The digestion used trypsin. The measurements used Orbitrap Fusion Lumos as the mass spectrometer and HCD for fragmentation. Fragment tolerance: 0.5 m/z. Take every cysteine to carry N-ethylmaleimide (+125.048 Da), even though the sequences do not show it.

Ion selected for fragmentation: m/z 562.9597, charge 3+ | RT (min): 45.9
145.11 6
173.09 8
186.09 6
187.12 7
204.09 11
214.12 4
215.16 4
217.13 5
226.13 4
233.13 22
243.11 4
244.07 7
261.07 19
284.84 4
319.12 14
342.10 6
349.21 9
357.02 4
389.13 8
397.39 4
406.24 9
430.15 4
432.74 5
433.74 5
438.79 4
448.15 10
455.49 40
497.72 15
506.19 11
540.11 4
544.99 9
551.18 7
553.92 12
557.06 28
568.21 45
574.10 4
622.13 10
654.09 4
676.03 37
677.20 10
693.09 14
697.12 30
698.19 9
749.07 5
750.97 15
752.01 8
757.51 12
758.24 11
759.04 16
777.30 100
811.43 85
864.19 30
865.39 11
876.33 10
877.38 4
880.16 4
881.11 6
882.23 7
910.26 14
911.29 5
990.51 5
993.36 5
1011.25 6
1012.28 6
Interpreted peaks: 204.09 (y2 +GK), 319.12 (y3 +N[Deamidated]), 448.15 (y4 +E), 777.30 (y7 +TLD), 389.13 (y7++), 876.33 (y8 +V), 438.79 (y8++), 990.51 (y9 +N), 342.10 (b3 +RNA), 568.21 (b5 +LL), 284.84 (b5++), 697.12 (b6 +E), 349.21 (b6++), 811.43 (b7 +N), 406.24 (b7++), 910.26 (b8 +V), 506.19 (b9++ +T), 186.09 (y2-H2O), 187.12 (y2-NH3), 553.92 (b10-H2O++), 243.11 (a2), 455.49 (b8++ or b4), 497.72 (b9-NH3++ or b9-H2O++), 676.03 (y6 or b12-H2O++), 557.06 (p-H2O+++), 698.19 (b6 isotope), 877.38 (y8 isotope), 911.29 (b8 isotope)
Candidate sequences:
1. RNALLENVTLDEN[Deamidated]GK, 99%
PTMs: deamidation on N13
Theoretical neutral mass: 1685.8584 Da
Error: -0.7 ppm
Explained intensity: 64%
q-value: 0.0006
Observed mass: 1685.857 Da
Residues whose order the peaks leave open: R1-A3, L10-D11, G14-K15